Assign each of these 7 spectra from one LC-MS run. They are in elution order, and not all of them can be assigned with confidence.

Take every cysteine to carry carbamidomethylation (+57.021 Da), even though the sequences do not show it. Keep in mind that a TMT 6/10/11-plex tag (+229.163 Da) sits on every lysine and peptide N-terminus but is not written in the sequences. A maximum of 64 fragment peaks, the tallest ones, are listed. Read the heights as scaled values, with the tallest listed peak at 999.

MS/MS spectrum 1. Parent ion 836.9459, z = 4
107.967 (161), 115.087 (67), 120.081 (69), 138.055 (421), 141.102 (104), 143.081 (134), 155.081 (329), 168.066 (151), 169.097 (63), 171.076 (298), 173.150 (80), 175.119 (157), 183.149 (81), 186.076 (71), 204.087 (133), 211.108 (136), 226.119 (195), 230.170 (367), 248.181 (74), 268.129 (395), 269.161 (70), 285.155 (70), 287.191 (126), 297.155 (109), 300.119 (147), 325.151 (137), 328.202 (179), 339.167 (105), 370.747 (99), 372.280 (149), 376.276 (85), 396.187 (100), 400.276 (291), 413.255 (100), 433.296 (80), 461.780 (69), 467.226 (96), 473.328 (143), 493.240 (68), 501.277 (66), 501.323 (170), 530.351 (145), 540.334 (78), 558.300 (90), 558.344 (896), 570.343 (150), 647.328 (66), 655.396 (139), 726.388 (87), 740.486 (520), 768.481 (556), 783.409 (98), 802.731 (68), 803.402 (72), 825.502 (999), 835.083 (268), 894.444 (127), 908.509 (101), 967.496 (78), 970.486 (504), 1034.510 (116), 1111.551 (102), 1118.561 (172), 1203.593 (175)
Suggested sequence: no peptide assigned

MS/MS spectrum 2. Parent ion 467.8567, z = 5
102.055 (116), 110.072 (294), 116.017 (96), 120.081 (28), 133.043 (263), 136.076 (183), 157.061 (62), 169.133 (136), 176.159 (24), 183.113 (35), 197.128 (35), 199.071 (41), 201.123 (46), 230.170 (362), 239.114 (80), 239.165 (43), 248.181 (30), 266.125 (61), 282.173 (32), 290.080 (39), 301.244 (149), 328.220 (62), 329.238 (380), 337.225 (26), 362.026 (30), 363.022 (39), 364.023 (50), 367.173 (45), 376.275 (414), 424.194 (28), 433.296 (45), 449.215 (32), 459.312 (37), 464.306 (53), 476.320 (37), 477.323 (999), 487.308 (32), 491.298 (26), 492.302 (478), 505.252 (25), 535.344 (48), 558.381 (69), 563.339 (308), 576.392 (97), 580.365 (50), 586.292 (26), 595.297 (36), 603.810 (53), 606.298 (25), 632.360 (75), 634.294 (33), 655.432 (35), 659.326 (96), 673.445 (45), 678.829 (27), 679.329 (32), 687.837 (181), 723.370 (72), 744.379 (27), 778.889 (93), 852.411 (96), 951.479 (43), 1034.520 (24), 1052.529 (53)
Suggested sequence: VYACEVTHQGLSSPVTK selected as M+1, 99%
Fragment ions: 477.323 = y(2) | 492.302 = b(2) | 376.275 = y(1) | 329.238 = b(1) | 230.170 = tag ion | 563.339 = b(3) | 110.072 = Imm-H | 133.043 = Imm-C(cam) | 136.076 = Imm-Y | 687.837 = b(10) 2+ | 301.244 = a(1) | 169.133 = internal PV-CO | 102.055 = Imm-E | 576.392 = y(3) | 852.411 = b(5) | 659.326 = b(9) 2+ | 778.889 = b(12)-H2O 2+ | 239.114 = internal TH | 723.370 = b(4) | 558.381 = y(3)-H2O | 328.220 = y(4)-H2O 2+ | 266.125 = internal HQ | 1052.529 = b(7) | 464.306 = a(2) | 535.344 = a(3) | 201.123 = internal VT | 673.445 = y(4) | 367.173 = internal THQ | 951.479 = b(6) | 239.165 = y(2) 2+ | 290.080 = internal CE | 459.312 = y(2)-H2O | 595.297 = b(8) 2+ | 183.113 = internal VT-H2O | 197.128 = internal PV | 655.432 = y(4)-H2O | 679.329 = b(10)-NH3 2+ | 424.194 = internal THQG | 678.829 = b(10)-H2O 2+ | 744.379 = b(11) 2+ | 586.292 = b(8)-H2O 2+ | 337.225 = y(4) 2+ | 1034.520 = b(7)-H2O

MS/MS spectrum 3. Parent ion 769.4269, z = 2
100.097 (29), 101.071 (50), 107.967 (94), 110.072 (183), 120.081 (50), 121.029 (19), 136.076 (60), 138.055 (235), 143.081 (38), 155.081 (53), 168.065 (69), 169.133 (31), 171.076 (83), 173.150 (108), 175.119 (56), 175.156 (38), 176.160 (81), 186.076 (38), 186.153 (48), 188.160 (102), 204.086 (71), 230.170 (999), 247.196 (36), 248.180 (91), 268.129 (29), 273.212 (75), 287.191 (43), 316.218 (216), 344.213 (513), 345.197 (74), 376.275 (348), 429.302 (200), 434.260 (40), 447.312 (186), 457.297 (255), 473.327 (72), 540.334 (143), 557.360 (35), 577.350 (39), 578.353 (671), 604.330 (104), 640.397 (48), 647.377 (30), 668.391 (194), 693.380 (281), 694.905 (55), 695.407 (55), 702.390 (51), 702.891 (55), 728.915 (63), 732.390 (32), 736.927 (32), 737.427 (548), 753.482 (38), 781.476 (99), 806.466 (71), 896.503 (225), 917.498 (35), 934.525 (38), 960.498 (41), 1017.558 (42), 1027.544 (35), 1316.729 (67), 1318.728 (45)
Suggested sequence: NLM(+15.99)QLN(+0.98)MAK, 99%
Fragment ions: 230.170 = tag ion | 578.353 = y(3) | 737.427 = precursor-CH4SO 2+ | 344.213 = b(1) | 376.275 = y(1) | 693.380 = y(4) | 457.297 = b(2) | 896.503 = b(6)-CH4SO | 316.218 = a(1) | 429.302 = a(2) | 668.391 = b(4)-CH4SO | 447.312 = y(2) | 540.334 = b(3)-CH4SO | 604.330 = b(3) | 781.476 = b(5)-CH4SO | 806.466 = y(5) | 101.071 = Imm-Q | 1017.558 = y(7)-CH4SO | 960.498 = b(6) | 934.525 = y(6) | 917.498 = y(6)-NH3 | 1027.544 = b(7)-CH4SO | 732.390 = b(4)

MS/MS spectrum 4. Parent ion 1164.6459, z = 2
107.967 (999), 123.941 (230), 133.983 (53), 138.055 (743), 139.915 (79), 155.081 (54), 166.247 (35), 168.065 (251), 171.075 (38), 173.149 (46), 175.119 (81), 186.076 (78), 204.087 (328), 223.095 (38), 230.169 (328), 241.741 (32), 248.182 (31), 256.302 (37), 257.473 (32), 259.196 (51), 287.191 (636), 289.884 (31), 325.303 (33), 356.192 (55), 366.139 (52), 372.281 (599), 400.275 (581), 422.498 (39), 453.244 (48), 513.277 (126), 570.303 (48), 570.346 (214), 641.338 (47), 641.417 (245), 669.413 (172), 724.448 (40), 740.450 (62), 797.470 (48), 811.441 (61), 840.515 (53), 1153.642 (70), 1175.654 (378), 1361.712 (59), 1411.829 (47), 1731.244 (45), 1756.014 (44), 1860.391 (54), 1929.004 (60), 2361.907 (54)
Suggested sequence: GLP(+15.99)GVAGAVGEPGPLGIAGPP(+15.99)GAR, 70%
Fragment ions: 287.191 = b(1) | 372.281 = a(2) | 400.275 = b(2) | 1175.654 = y(13) | 230.169 = tag ion | 641.417 = a(5) | 570.346 = b(4) | 669.413 = b(5) | 513.277 = y(5) | 175.119 = y(1) | 1153.642 = b(11) | 740.450 = b(6) | 811.441 = y(9) | 1929.004 = y(22) | 1361.712 = y(15) | 155.081 = internal PG | 259.196 = a(1) | 570.303 = y(6) | 797.470 = b(7) | 641.338 = y(7) | 171.075 = internal P(+15.99)G

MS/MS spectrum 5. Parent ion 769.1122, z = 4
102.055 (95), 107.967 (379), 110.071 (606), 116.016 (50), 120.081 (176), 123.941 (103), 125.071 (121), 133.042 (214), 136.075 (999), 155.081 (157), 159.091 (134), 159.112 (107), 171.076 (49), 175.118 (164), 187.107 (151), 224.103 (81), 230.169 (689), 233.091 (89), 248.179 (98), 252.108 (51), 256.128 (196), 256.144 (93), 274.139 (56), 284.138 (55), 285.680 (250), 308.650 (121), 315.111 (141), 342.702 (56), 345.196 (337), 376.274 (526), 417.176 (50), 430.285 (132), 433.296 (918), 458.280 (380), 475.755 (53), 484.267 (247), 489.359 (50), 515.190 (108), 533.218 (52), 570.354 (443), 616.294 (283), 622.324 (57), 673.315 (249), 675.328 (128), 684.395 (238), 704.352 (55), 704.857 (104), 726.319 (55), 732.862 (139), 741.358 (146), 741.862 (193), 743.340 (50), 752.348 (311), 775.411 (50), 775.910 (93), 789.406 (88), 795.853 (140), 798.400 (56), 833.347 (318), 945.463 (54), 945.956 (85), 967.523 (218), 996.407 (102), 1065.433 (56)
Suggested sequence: DLCGCYSVSSVLPGCAEPWNHGK with a sodium ion in place of a proton (+21.982 Da); the site is not settled, 40%
Fragment ions: 136.075 = Imm-Y | 433.296 = y(2) | 230.169 = tag ion | 110.071 = Imm-H | 376.274 = y(1) | 570.354 = y(3) | 458.280 = b(2) | 345.196 = b(1) | 752.348 = y(11) 2+ | 285.680 = y(3) 2+ | 484.267 = y(6) 2+ | 684.395 = y(4) | 967.523 = y(6) | 133.042 = Imm-C(cam) | 256.128 = internal SVS-H2O | 155.081 = internal PG | 187.107 = internal SV | 315.111 = internal PGC | 159.091 = Imm-W | 430.285 = a(2) | 675.328 = b(4) | 159.112 = internal SV-CO | 256.144 = internal PW-CO | 945.956 = y(15) 2+ isotope | 342.702 = y(4) 2+ | 274.139 = internal SVS | 284.138 = internal PW | 945.463 = y(15) 2+ | 475.755 = y(6)-NH3 2+ | 252.108 = internal NH | 743.340 = y(11)-H2O 2+

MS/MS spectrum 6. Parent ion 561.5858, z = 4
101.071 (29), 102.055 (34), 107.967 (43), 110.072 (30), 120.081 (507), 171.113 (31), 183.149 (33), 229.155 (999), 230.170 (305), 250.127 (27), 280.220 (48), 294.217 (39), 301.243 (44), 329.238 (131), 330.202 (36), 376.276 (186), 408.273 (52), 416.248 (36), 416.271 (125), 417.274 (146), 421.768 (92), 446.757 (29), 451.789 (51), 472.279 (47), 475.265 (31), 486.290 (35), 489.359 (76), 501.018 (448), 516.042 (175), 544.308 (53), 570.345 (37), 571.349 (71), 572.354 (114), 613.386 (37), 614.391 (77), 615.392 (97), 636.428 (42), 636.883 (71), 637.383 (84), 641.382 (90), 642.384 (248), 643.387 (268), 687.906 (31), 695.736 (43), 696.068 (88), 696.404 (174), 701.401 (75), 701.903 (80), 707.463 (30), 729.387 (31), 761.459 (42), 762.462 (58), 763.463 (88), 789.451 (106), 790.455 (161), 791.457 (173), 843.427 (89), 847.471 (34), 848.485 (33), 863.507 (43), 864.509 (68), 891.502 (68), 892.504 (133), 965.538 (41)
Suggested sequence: unassigned

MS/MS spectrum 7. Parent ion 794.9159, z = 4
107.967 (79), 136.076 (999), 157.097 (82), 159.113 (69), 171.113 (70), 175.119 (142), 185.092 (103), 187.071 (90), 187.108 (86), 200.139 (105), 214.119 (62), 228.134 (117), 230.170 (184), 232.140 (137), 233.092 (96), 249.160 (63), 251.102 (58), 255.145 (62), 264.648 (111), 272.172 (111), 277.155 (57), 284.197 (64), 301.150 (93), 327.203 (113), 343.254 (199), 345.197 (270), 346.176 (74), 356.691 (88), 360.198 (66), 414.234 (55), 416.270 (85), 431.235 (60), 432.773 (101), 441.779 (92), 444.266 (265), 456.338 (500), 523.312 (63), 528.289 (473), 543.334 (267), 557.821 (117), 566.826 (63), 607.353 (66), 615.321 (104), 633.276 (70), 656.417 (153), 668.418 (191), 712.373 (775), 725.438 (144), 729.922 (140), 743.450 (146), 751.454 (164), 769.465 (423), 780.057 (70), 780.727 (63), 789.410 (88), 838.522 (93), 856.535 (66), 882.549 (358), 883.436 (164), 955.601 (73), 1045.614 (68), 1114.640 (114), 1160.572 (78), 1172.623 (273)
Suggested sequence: LIPDTLYSVNLVALYSDGEGNPSPAQGR selected as M+1, 95%
Fragment ions: 136.076 = Imm-Y | 712.373 = y(7) | 456.338 = b(2) | 528.289 = y(5) | 769.465 = b(5) | 882.549 = b(6) | 343.254 = b(1) | 668.418 = b(4) | 230.170 = tag ion | 751.454 = b(5)-H2O | 883.436 = y(9) | 175.119 = y(1) | 232.140 = y(2) | 228.134 = internal NL | 1114.640 = b(8)-H2O | 327.203 = internal VNL | 264.648 = y(5) 2+ | 200.139 = internal NL-CO | 615.321 = y(6) | 185.092 = internal PS | 233.092 = internal YS-H2O | 301.150 = internal SVN | 187.071 = internal GE | 356.691 = y(7) 2+ | 187.108 = internal SV | 157.097 = internal PS-CO | 171.113 = internal VA | 159.113 = internal SV-CO | 1045.614 = b(7) | 360.198 = y(3) | 284.197 = internal LVA | 249.160 = internal LY-CO | 214.119 = internal VN | 431.235 = y(4) | 251.102 = internal YS | 277.155 = internal LY | 414.234 = internal SVNL

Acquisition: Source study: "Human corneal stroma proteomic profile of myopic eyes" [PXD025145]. Sample source (organism): Homo sapiens. Cross-sectional case-control study comparing the corneal stroma proteome of eyes with low versus high myopia, using lenticules removed during small incision lenticule extraction surgery. Nine eyes per group were pooled into three mixtures per group, labelled with TMT and analysed together in one multiplex split into fractions; key proteins were validated by PRM. Conditions of this sample: run type: fraction series; material: corneal stroma tissue (surgical lenticule); clinical group: myopia; tmt channels: low myopia (3 pools) and high myopia (3 pools); fraction: fraction 11. Enzyme: trypsin. Note that the data were acquired on Q Exactive with HCD fragmentation.